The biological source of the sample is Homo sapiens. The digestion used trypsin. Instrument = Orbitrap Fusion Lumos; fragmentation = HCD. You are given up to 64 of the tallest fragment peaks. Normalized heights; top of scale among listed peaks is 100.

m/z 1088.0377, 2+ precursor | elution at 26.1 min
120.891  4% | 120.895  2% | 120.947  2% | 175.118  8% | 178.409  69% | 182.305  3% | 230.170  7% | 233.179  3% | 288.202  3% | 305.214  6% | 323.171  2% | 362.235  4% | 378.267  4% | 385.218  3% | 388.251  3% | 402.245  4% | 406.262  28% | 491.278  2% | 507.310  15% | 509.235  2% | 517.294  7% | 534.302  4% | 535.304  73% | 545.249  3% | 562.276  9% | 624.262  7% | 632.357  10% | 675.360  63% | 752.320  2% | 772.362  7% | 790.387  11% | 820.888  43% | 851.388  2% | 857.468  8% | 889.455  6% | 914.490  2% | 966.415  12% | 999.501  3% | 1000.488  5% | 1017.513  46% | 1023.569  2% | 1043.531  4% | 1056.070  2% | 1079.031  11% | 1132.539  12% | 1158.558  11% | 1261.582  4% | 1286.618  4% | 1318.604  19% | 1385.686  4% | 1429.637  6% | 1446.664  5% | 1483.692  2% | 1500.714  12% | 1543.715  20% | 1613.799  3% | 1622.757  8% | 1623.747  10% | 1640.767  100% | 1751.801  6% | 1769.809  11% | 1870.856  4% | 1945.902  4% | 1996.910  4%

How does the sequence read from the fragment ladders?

Since the precursor at m/z 1088.0377 has charge 2+, its neutral mass is 2174.061 Da.

y series, C-terminal end first, starting from the mass of water plus a proton (19.018):
y1 175.118: +156.100 = R
y2 288.202: +113.084 = L/I
y3 402.245: +114.043 = N
y4 562.276: +160.031 = C(+57.02)
y5 675.360: +113.084 = L/I
y6 790.387: +115.027 = D
y7 889.455: +99.068 = V
y8 1017.513: +128.058 = Q
y9 1132.539: +115.026 = D
y10 1261.582: +129.043 = E
y11 1318.604: +57.022 = G
y12 1446.664: +128.060 = Q
y13 1543.715: +97.051 = P
y14 1640.767: +97.052 = P
y15 1769.809: +129.042 = E
From the final y ion to the full peptide (MH+): 405.26 = T with the terminal +304.21

b series (read from the N-terminus; start 1.007, a proton):
b1 406.262: +405.255 = T with the terminal +304.21
b2 535.304: +129.042 = E
b3 632.357: +97.053 = P
b5 857.468: +225.111 = tentatively P + Q, order unknown
b6 914.490: +57.022 = G
b7 1043.531: +129.041 = E
b8 1158.558: +115.027 = D
b9 1286.618: +128.060 = Q
b10 1385.686: +99.068 = V
b11 1500.714: +115.028 = D
b12 1613.799: +113.085 = L/I

Peptide match (tmtpro)-TEPPQGEDQVDIC(cam)NLR; calc. mass 2174.060 Da. Note that the steps do not separate L from I.

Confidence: high
Fragment ions: y1 175.118, y2 288.202, y3 402.245, y4 562.276, y5 675.360, y6 790.387, y7 889.455, y8 1017.513, y9 1132.539, y10 1261.582, y11 1318.604, y12 1446.664, y13 1543.715, y13++ 772.362, y14 1640.767, y14++ 820.888, y15 1769.809, b1 406.262, b2 535.304, b3 632.357, b5 857.468, b6 914.490, b7 1043.531, b8 1158.558, b9 1286.618, b10 1385.686, b11 1500.714, b12 1613.799, y3-NH3 385.218, y4-NH3 545.249, y8-H2O 999.501, y8-NH3 1000.488, y12-NH3 1429.637, y14-H2O 1622.757, y14-NH3 1623.747, y15-H2O 1751.801, b2-H2O 517.294, b11-NH3 1483.692, b14-NH3 1870.856, a1 378.267, a2 507.310, prec-H2O++ 1079.031, int(PPQ) 323.171, int(PPQGE) 509.235, int(PPQGED) 624.262, whole tag 305.214